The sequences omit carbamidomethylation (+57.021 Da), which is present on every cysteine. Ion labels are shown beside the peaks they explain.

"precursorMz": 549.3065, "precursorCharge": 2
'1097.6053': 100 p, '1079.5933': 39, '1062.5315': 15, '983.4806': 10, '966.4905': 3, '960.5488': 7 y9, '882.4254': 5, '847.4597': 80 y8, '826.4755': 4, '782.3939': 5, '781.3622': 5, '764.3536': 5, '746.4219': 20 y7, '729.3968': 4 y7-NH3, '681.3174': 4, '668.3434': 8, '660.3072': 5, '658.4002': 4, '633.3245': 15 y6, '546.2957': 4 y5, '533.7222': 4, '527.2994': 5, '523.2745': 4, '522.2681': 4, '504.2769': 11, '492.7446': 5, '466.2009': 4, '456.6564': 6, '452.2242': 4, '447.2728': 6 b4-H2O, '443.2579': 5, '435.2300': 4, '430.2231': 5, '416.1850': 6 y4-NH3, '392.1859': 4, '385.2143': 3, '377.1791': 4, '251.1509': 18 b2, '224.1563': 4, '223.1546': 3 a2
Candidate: HLTLSISGNR - 0.99
PTMs: none
Matched intensity: 58%
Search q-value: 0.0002
Taxon: Flavobacterium johnsoniae

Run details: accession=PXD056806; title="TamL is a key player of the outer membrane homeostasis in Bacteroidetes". Organism(s): Flavobacterium johnsoniae. The study asks what the TamA-like lipoprotein TamL does in the Bacteroidota Flavobacterium johnsoniae, using an IPTG-controlled TamL depletion strain. Cells were grown with IPTG (TamL expressed) or without it (TamL depleted), and outer membrane fractions and outer membrane vesicles were compared by label-free proteomics, with lipidomics and pull-downs as further analyses. Peptides were produced with trypsin as the protease. Instrument for these spectra: timsTOF Pro.